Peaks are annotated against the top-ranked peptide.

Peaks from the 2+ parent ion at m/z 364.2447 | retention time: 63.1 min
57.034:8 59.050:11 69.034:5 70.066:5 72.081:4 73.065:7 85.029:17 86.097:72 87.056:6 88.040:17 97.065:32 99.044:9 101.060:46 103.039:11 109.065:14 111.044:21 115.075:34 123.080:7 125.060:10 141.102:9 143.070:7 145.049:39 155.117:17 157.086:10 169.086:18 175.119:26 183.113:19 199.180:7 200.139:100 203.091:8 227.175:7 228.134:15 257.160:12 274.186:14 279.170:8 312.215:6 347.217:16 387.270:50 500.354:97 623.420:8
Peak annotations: y1 at 175.12; y2 at 274.19; y3 at 387.27; y4 at 500.35; b3 at 228.13; y2-NH3 at 257.16; a3 at 200.14; LL-CO internal at 199.18; LL internal at 227.18; immonium V at 72.08; immonium L/I at 86.10
Peptide: GLGLLVR, uncertain, 45%; alternatively GGLLVLR, outside chance, 5%

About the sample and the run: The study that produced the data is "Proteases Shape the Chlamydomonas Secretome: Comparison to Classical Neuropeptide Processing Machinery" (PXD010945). Biological source: Chlamydomonas reinhardtii. Experimental condition: material: soluble secretome of mating gametes; extract: SDS-PAGE gel slice, tryptic digest. Digested with trypsin. The experiment used Orbitrap Fusion as its mass spectrometer.